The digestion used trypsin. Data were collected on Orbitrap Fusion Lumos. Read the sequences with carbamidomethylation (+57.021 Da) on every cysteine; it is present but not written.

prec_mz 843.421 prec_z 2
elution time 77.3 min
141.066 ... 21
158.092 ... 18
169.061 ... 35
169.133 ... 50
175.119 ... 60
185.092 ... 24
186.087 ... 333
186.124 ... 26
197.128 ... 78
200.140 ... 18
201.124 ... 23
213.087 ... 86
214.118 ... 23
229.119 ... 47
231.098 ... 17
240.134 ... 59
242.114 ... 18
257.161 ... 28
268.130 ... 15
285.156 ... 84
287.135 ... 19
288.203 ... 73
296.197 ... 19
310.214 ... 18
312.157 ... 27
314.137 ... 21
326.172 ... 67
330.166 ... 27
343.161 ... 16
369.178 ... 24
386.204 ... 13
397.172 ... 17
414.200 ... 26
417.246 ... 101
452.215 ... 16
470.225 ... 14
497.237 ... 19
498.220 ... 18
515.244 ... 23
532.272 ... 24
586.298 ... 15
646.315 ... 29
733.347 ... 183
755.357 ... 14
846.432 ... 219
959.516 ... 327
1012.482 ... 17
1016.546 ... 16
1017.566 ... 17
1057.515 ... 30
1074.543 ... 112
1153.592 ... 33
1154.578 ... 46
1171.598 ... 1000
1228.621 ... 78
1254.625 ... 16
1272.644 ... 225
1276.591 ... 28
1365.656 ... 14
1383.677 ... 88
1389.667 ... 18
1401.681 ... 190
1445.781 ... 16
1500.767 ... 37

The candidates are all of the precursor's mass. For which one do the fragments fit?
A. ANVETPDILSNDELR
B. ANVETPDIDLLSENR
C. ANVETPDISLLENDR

ANVETPDILSNDELR (A). Matched b and y ions stand at 19 for A, 13 for B and 15 for C.

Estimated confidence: almost certain
Fragment assignments:
1171.598  y10
186.087  b2
959.516  y8
1272.644  y11
846.432  y7
1401.681  y12
733.347  y6
1074.543  y9
417.246  y3
1383.677  y12-H2O
213.087  int(PD)
285.156  b3
288.203  y2
326.172  int(PDI)
175.119  y1
229.119  int(VE)
1154.578  b11
1500.767  y13
169.061  b2-NH3
1153.592  y10-H2O
1057.515  y9-NH3
646.315  y5
257.161  a3
312.157  int(VET-H2O)
330.166  int(VET)
186.124  int(NV-CO)
414.200  b4
185.092  int(PD-CO)
532.272  y4
214.118  int(NV)
515.244  b5
201.124  int(LS)
314.137  int(TPD)
497.237  b5-H2O
158.092  a2
498.220  b5-NH3
397.172  b4-NH3
231.098  int(ET)
1254.625  y11-H2O
343.161  int(NVE)
268.130  b3-NH3
586.298  y10++
386.204  a4